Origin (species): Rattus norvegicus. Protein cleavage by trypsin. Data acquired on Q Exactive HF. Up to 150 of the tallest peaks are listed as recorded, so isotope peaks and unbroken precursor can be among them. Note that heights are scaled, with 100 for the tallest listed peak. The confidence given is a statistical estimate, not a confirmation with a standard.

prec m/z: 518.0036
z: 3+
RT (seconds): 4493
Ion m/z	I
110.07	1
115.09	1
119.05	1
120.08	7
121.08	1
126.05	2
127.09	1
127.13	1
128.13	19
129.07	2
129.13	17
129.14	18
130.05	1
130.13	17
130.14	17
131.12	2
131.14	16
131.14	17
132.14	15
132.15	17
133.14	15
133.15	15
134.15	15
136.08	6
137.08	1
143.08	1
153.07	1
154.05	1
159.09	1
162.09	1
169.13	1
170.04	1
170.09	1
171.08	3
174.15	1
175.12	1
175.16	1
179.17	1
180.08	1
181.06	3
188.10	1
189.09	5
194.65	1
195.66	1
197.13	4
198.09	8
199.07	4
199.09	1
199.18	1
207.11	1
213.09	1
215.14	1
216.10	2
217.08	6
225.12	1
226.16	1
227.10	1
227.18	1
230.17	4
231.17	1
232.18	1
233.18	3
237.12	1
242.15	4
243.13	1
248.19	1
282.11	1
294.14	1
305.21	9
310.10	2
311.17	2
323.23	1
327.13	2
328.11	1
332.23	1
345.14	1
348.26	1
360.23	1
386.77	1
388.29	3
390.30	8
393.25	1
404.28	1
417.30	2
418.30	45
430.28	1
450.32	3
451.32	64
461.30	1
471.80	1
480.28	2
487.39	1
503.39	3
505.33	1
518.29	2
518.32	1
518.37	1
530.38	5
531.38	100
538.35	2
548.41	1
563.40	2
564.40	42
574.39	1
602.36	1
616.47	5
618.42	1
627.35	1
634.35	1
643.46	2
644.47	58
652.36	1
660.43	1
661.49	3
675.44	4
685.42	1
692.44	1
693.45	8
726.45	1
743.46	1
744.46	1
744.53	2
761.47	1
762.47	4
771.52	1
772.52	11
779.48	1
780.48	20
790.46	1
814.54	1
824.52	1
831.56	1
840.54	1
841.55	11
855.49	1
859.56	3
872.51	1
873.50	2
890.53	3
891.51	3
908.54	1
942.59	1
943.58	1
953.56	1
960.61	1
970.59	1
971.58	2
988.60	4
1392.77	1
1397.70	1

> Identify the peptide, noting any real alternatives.
- (tmtpro)-ILLQSELK(tmtpro) [99%]

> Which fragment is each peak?
reporter at 127.13, reporter at 128.13, reporter at 129.13, reporter at 129.14, reporter at 130.13, reporter at 130.14, reporter at 131.14, reporter at 131.14, reporter at 132.14, reporter at 132.15, reporter at 133.14, reporter at 133.15, reporter at 134.15, int QS-CO at 188.10, int SE-CO at 189.09, int QS-H2O at 198.09, int SE-H2O at 199.07, int QS-H2O isotope at 199.09, int LL-CO at 199.18, int EL-CO at 215.14, int QS at 216.10, int SE at 217.08, int EL-H2O at 225.12, y1^2 at 226.16, int LL at 227.18, int LQ at 242.15, int EL at 243.13, cleaved tag at 305.21, int QSE-H2O at 327.13, int QSE at 345.14, a1 at 390.30, b1 at 418.30, y1 at 451.32, a2 at 503.39, b2 at 531.38, y2 at 564.40, a3 at 616.47, b3 at 644.47, y3-H2O at 675.44, y3 at 693.45, a4 at 744.53, y4-H2O at 762.47, b4 at 772.52, y4 at 780.48, a5 at 831.56, b5-H2O at 841.55, b5 at 859.56, y5-H2O at 890.53, y5-NH3 at 891.51, y5 at 908.54, a6 at 960.61, b6-H2O at 970.59, b6-NH3 at 971.58, b6 at 988.60

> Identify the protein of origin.
Rho-associated protein kinase 1 (Rock1, Q63644), residues 784 to 791.

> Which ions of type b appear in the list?
b1, b2, b3, b4, b5 and b6.

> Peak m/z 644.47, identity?
m/z 644.47 is b3: the first 3 residues (ILL), charge 1+.